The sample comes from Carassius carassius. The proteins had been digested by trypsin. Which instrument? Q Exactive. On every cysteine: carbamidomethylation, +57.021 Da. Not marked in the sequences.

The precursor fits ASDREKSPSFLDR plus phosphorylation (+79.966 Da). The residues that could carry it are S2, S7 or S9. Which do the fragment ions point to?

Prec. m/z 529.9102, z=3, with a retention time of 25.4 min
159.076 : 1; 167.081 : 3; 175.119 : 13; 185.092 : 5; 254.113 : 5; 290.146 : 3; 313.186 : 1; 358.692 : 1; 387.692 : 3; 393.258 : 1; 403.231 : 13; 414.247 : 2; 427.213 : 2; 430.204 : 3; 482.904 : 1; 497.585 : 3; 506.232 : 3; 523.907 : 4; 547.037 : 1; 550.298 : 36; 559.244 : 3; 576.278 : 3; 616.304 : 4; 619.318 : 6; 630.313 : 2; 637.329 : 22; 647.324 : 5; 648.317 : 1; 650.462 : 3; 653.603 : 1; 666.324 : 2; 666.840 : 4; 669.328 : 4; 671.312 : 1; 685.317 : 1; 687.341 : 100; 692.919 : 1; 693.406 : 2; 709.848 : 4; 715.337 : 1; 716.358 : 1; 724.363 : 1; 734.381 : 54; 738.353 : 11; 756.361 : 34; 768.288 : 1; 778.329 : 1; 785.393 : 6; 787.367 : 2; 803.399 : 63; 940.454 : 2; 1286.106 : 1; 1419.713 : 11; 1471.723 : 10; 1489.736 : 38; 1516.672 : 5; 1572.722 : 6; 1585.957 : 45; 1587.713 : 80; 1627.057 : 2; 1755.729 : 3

Checked against y5 at 637.329 and y6 at 734.381: S7 fits, no fit for S9. The observation of b4 at 430.204, b5 at 559.244 and b6 at 687.341 is consistent with S7 and inconsistent with S2. The peptide is ASDREKS(ph)PSFLDR, with the modification on S7.

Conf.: 99%
What each peak is:
159.08: b2
167.08: int PS-H2O
175.12: y1
185.09: int PS
290.15: y2
358.69: y6-H2O 2+
403.23: y3
414.25: int REK
427.21: b8-H3PO4 2+
430.20: b4
506.23: y8-H2O 2+
523.91: precursor-H2O 3+
550.30: y4
559.24: b5
619.32: y5-H2O
637.33: y5
669.33: b6-H2O
687.34: b6
709.85: y12-H3PO4 2+
734.38: y6
756.36: b7-H3PO4
803.40: y7-H3PO4
940.45: b9-H3PO4
1516.67: y12
1587.71: precursor